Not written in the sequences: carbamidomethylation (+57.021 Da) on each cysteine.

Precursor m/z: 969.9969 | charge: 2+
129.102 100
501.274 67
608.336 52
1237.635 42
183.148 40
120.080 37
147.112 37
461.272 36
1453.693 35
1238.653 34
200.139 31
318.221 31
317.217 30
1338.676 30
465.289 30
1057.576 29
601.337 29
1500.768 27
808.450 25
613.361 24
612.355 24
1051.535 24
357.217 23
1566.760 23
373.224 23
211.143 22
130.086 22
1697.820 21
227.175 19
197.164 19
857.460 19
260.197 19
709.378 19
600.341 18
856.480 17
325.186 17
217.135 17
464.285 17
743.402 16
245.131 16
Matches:
* KLMLDTWNESIFSNIK - very strong, 99%
Modifications: none
Monoisotopic mass: 1937.9921 Da
Precursor mass error: -6.6 ppm
Intensity explained: 53%
Bonds covered: 11 of 15
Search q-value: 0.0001
Organism: Mus musculus
Assigned peaks:
129.102 100 = y1-H2O
501.274 67 = unknown
608.336 52 = y5
1237.635 42 = y10
183.148 40 = unknown
120.080 37 = imm F
147.112 37 = y1
461.272 36 = y4
1453.693 35 = y12
1238.653 34 = unknown
200.139 31 = unknown
318.221 31 = unknown
317.217 30 = unknown
1338.676 30 = y11
465.289 30 = unknown
1057.576 29 = unknown
601.337 29 = b5
1500.768 27 = unknown
808.450 25 = y7
613.361 24 = unknown
612.355 24 = unknown
1051.535 24 = y9
357.217 23 = y3-NH3
1566.760 23 = y13
373.224 23 = b3
211.143 22 = unknown
130.086 22 = y1-NH3
1697.820 21 = y14
227.175 19 = unknown
197.164 19 = unknown
857.460 19 = unknown
260.197 19 = y2
709.378 19 = unknown
600.341 18 = unknown
856.480 17 = unknown
325.186 17 = unknown
217.135 17 = LM-CO internal
464.285 17 = unknown
743.402 16 = unknown
245.131 16 = LM internal

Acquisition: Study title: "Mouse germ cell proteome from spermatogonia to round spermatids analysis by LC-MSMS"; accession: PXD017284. The sample is from Mus musculus. Recorded for this sample: material: male germ cells; fraction: fraction 5. Peptides were generated by digestion with trypsin. Instrument: Q Exactive HF (fragmentation by HCD).